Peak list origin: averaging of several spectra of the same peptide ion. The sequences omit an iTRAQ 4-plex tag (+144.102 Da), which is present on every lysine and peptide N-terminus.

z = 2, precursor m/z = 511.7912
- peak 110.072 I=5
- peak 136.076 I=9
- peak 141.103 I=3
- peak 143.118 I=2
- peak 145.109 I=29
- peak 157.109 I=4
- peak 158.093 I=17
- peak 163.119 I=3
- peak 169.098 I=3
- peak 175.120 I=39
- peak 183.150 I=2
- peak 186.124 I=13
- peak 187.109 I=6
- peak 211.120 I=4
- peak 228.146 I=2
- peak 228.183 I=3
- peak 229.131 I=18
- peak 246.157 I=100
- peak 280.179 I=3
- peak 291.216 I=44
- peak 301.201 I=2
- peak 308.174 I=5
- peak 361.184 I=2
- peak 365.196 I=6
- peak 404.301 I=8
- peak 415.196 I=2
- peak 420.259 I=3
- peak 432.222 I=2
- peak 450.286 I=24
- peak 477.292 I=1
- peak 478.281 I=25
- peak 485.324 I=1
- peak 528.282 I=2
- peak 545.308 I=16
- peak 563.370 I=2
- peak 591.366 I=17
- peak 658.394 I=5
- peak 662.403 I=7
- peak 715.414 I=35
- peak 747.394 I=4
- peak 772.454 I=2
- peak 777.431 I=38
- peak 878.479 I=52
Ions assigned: y1 +R (175.120), y2 +A (246.157), y3 +D (361.184), y4 +A (432.222), y5 +L (545.308), y6 +I (658.394), y7 +G (715.414), b1 +Y (308.174), b2 +G (365.196), b3 +I (478.281), b4 +L (591.366), b5 +A (662.403), b6 +D (777.431), y1-H2O (157.109), y1-NH3 (158.093), y2-H2O (228.146), y2-NH3 (229.131), y4-NH3 (415.196), y5-NH3 (528.282), a1 (280.179), a3 (450.286), a4 (563.370), Imm-Y (136.076), intact tag (145.109)
Proposed peptides:
1. YGILADAR (99%)
Elemental formula: C43[13C]3H75N12[15N]O13
Intensity explained: 72%
Cleavages seen: 7 of 7

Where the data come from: Biological source: Plasmodium falciparum. Fragment ions were generated by HCD.